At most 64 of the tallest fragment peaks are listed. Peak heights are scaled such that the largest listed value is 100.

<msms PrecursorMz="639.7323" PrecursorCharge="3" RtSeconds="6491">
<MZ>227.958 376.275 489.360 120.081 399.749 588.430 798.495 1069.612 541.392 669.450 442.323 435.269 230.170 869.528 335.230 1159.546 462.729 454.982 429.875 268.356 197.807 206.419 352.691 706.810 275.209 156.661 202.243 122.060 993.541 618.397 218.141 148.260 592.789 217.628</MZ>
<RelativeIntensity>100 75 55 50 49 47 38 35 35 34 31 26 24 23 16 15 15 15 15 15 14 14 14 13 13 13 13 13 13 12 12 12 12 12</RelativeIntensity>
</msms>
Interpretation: (tmt)-VLVQEAAEFLVLK(tmt)
Confidence: very strong
Alternatives: none
Modified residues: a TMT 6/10/11-plex tag on the N-terminus and a TMT 6/10/11-plex tag on K13 | Precursor error: -0.1 ppm | Matched intensity: 50% | Bonds covered: 9 of 12 | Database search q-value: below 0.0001 | From protein: Protein clueless (clu, A1ZAB5) | Location: 845-857 | Organism: Drosophila melanogaster | Precursor neutral mass: 1916.175 Da | Residues whose order the peaks leave open: V1-L2, A7-E8, F9-L10
Peak labels:
ion	m/z
imm. F	120.08
whole tag	230.17
y1	376.28
b2	442.32
y2	489.36
b3	541.39
y3	588.43
b4	669.45
b5	798.50
b6	869.53
b8	1069.61

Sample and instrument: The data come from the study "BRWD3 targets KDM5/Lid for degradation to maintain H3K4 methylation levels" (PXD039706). Material from Drosophila melanogaster was analysed. Recorded for this sample: material: embryos; time: 18-24 h after egg laying; extract: anti-HA immunoprecipitation; mixed conditions: BRWD3-HA IP and Oregon-R control IP, 3 replicates each. Protein digestion was performed with trypsin. How were the spectra acquired? On Orbitrap Fusion, using HCD.